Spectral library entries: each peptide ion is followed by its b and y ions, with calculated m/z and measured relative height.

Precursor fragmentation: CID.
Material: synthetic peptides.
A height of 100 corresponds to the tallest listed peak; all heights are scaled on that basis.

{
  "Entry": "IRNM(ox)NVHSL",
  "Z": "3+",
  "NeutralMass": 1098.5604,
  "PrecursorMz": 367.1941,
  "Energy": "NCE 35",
  "mz": [645.314, 569.304, 531.271, 493.745, 484.740, 455.261, 441.224, 415.695, 384.235, 372.695, 358.673, 356.193, 323.160, 285.156, 270.192, 266.139, 219.134, 132.102],
  "intensity": [2, 21, 5, 62, 36, 22, 22, 51, 11, 2, 27, 100, 30, 3, 17, 21, 11, 6],
  "assignment": ["b5", "y5", "b4", "y8²⁺", "b8²⁺", "y4", "b7²⁺", "y7²⁺", "b3", "b6²⁺", "y6²⁺", "y3", "b5²⁺", "y5²⁺", "b2", "b4²⁺", "y2", "y1"]
}

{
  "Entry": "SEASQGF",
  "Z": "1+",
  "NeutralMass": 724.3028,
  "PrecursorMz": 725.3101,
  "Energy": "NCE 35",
  "mz": [560.231, 509.235, 503.210, 438.198, 375.151, 351.166, 288.119, 217.082],
  "intensity": [73, 61, 100, 34, 18, 28, 24, 7],
  "assignment": ["b6", "y5", "b5", "y4", "b4", "y3", "b3", "b2"]
}

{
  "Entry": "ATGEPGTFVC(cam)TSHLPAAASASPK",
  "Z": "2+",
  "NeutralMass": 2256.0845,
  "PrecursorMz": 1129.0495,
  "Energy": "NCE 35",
  "mz": [1926.901, 1898.943, 1855.864, 1768.832, 1744.869, 1697.795, 1643.821, 1496.753, 1458.668, 1397.684, 1345.584, 1237.654, 1208.525, 1136.606, 1093.531, 1055.997, 1049.574, 1043.007, 1020.445, 1014.496, 1007.470, 963.954, 949.975, 928.436, 912.515, 901.449, 884.920, 872.938, 860.415, 822.414, 813.883, 799.431, 778.364, 761.346, 729.838, 702.378, 699.346, 673.296, 631.341, 614.278, 560.304, 525.291, 513.230, 489.267, 402.235],
  "intensity": [2, 3, 1, 4, 1, 3, 5, 12, 30, 18, 5, 7, 2, 3, 9, 5, 10, 18, 6, 6, 6, 2, 100, 5, 18, 3, 6, 2, 8, 6, 3, 34, 1, 5, 2, 2, 2, 1, 1, 4, 3, 2, 2, 4, 3],
  "assignment": ["b20", "y19", "b19", "b18", "y17", "b17", "y16", "y15", "b14", "y14", "b13", "y13", "b12", "y12", "y22²⁺", "b22²⁺", "y11", "y21²⁺", "b10", "y20²⁺", "b21²⁺", "b20²⁺", "y19²⁺", "b19²⁺", "y10", "y18²⁺", "b18²⁺", "y17²⁺", "b9", "y16²⁺", "b16²⁺", "y9", "b15²⁺", "b8", "b14²⁺", "y8", "y14²⁺", "b13²⁺", "y7", "b7", "y6", "y11²⁺", "b6", "y5", "y4"]
}

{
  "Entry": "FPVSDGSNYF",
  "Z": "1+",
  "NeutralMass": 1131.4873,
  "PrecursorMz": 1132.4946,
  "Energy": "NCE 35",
  "mz": [985.426, 967.416, 888.373, 804.352, 789.305, 702.273, 690.309, 603.277, 587.246, 546.256, 530.225, 443.193, 431.229, 344.197, 329.150],
  "intensity": [37, 100, 6, 37, 36, 8, 13, 9, 2, 40, 2, 6, 4, 3, 2],
  "assignment": ["y9", "b9", "y8", "b8", "y7", "y6", "b7", "b6", "y5", "b5", "y4", "y3", "b4", "b3", "y2"]
}

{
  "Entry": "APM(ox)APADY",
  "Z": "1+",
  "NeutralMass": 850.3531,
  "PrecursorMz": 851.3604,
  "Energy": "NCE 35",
  "mz": [780.323, 683.271, 670.286, 555.260, 536.235, 484.222, 465.198, 387.170, 368.145, 316.133, 297.108],
  "intensity": [18, 21, 99, 22, 35, 9, 100, 70, 1, 13, 4],
  "assignment": ["y7", "y6", "b7", "b6", "y5", "b5", "y4", "b4", "y3", "b3", "y2"]
}

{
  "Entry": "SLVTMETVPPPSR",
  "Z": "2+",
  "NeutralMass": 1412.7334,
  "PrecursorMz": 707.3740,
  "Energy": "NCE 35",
  "mz": [1114.556, 958.491, 882.468, 861.439, 762.370, 753.425, 661.323, 652.378, 553.309, 456.257],
  "intensity": [2, 2, 3, 33, 3, 3, 3, 4, 100, 5],
  "assignment": ["y10", "b9", "y8", "b8", "b7", "y7", "b6", "y6", "y5", "y4"]
}

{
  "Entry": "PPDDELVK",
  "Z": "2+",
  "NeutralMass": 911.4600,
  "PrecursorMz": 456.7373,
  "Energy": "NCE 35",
  "mz": [815.415, 766.362, 718.362, 667.293, 603.335, 554.209, 488.308, 425.167, 408.211, 359.685, 359.265, 310.140, 246.181, 195.113, 147.113],
  "intensity": [100, 57, 14, 25, 7, 14, 18, 25, 78, 1, 11, 6, 5, 1, 13],
  "assignment": ["y7", "b7", "y6", "b6", "y5", "b5", "y4", "b4", "y7²⁺", "y6²⁺", "y3", "b3", "y2", "b2", "y1"]
}